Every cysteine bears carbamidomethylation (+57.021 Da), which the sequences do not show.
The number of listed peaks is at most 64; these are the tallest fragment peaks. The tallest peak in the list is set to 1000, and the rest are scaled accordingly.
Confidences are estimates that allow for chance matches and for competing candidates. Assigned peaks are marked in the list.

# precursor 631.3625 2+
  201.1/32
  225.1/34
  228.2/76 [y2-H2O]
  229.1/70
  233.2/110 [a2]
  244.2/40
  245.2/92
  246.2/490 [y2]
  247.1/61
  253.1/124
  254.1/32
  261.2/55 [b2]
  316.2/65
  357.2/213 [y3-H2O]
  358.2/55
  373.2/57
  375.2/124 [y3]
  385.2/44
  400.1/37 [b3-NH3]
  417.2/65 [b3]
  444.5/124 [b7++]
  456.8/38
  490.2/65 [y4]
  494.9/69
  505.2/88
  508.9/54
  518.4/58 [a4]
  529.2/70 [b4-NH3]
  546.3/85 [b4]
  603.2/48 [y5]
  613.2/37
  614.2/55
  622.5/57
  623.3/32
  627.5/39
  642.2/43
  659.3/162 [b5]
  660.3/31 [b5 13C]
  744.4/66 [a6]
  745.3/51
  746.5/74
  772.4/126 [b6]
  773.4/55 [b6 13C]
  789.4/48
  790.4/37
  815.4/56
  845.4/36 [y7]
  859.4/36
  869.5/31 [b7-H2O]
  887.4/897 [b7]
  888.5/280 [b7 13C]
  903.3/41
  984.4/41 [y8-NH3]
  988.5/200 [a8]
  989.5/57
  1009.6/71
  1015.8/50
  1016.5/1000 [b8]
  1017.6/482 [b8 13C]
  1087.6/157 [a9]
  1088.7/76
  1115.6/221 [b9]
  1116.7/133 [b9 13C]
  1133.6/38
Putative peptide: FLREIIDEVK
Confidence: near certain
Modifications: none
Monoisotopic mass: 1260.7078 Da
Intensity explained: 75%
Bond coverage: 8 of 9
Species: Bacillus subtilis
Precursor neutral mass: 1260.710 Da

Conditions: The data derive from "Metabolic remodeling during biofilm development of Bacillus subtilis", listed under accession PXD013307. The sample material stems from Bacillus subtilis subsp. subtilis NCIB 3610 = ATCC 6051 = DSM 10. Conditions of this sample: strain: NCIB 3610; material: pellicle biofilm cells; time: 32 h. Proteins were digested with trypsin. The fragmentation method was HCD. Expect fragment mass errors of up to 0.5 m/z.